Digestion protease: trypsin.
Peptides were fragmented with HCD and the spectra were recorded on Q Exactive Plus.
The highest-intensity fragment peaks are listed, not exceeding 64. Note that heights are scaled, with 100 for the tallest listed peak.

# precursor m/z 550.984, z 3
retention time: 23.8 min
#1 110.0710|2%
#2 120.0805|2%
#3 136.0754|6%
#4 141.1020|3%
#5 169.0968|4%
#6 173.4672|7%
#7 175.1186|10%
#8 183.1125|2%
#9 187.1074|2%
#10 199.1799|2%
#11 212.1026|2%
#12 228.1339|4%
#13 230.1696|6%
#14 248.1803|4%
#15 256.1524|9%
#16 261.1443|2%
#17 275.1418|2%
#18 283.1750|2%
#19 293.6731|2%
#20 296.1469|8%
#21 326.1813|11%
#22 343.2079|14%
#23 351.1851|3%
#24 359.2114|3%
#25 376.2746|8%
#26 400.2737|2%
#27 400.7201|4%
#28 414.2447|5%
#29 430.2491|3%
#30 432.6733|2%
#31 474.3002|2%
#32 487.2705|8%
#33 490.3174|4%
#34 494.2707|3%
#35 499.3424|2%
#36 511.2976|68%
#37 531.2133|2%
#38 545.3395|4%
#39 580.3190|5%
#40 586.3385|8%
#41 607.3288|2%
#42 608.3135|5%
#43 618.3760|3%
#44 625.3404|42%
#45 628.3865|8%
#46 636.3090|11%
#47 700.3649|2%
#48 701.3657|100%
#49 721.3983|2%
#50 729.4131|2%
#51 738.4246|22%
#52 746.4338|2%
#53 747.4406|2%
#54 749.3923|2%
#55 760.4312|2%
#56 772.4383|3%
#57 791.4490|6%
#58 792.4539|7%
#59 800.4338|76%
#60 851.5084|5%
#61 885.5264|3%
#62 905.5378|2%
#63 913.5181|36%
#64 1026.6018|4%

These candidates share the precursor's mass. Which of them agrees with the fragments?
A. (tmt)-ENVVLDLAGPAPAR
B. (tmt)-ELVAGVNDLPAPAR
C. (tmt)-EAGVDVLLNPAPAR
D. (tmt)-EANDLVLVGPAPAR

C, i.e. (tmt)-EAGVDVLLNPAPAR. b and y ions matched to peaks: 6 for A, 6 for B, 16 for C and 7 for D.

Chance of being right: 0.99
Fragment annotation: y1 +R = 175.1186, y3 +PA = 343.2079, y4 +A = 414.2447, y5 +P = 511.2976, y5++ = 256.1524, y6 +N = 625.3404, y7 +L = 738.4246, y8 +L = 851.5084, b1 +(tmt)-E = 359.2114, b2 +A = 430.2491, b3 +G = 487.2705, b4 +V = 586.3385, b5 +D = 701.3657, b6 +V = 800.4338, b7 +L = 913.5181, b8 +L = 1026.6018, y3-NH3 = 326.1813, y5-NH3 = 494.2707, y6-NH3 = 608.3135, y7-NH3 = 721.3983, a6 = 772.4383, a7 = 885.5264, PA-CO internal = 141.1020, PA internal = 169.0968, NP internal = 212.1026, LN internal = 228.1339, whole tag = 230.1696